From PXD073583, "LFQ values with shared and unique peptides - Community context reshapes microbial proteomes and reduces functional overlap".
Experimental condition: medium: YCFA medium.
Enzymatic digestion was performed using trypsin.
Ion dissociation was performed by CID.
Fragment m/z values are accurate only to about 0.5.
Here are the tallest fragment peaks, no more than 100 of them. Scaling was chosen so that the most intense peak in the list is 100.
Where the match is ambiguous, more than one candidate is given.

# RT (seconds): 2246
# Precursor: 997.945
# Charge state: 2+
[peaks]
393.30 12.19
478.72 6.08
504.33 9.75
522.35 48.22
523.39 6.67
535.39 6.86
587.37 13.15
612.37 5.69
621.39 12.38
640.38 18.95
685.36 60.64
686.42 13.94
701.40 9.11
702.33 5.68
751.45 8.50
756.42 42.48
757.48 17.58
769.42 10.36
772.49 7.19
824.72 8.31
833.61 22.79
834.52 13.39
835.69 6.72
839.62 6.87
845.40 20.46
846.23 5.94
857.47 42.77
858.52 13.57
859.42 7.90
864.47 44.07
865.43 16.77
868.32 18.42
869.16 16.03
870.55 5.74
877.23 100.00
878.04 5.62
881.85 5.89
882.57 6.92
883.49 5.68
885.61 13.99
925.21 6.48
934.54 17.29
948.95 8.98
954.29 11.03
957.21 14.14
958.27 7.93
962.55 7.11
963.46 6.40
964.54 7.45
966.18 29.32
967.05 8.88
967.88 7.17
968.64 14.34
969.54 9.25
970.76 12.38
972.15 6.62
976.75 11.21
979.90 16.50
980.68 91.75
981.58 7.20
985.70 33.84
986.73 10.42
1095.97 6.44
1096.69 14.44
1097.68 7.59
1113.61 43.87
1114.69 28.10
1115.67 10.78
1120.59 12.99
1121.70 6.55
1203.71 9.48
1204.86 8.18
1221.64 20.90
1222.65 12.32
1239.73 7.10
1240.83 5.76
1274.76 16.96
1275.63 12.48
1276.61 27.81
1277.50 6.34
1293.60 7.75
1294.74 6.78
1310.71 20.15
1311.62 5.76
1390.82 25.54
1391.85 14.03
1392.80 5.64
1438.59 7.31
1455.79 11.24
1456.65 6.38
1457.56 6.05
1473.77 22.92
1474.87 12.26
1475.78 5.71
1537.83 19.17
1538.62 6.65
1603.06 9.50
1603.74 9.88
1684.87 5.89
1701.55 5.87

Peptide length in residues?
Peptide length = 16 residues.

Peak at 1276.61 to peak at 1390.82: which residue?
Subtraction gives 114.21, which matches the residue mass of asparagine (N) (114.04).

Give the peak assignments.
393.30 y3 | 522.35 y4 | 685.36 y5 | 756.42 y6 | 857.47 y7 | 985.70 y8 | 1113.61 y9 | 1276.61 y10 | 1390.82 y11 | 1537.83 y12 | 769.42 y12++ | 833.61 y13++ | 877.23 y14++ | 882.57 b7 | 1239.73 b10 | 1310.71 b11 | 1473.77 b12 | 504.33 y4-H2O | 839.62 y7-H2O | 587.37 b5-H2O | 701.40 b6-H2O | 864.47 b7-H2O | 1120.59 b9-H2O | 1221.64 b10-H2O | 1293.60 b11-NH3 | 1455.79 b12-H2O | 1684.87 b14-NH3 | 523.39 y4 M+1 | 686.42 y5 M+1 | 757.48 y6 M+1 | 858.52 y7 M+1 | 986.73 y8 M+1 | 1114.69 y9 M+1 | 1121.70 b9-H2O M+1 | 1222.65 b10-H2O M+1 | 1240.83 b10 M+1 | 1277.50 y10 M+1 | 1294.74 b11-NH3 M+1 | 1311.62 b11 M+1 | 1391.85 y11 M+1 | 1474.87 b12 M+1

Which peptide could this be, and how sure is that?
EISQM(ox)NYQQTAYEVM(ox)K
Confidence: 0.99

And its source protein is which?
Threonine synthase (SAMN02745229_03734, A0A1M6EI46, Butyrivibrio fibrisolvens), residues 47 to 62.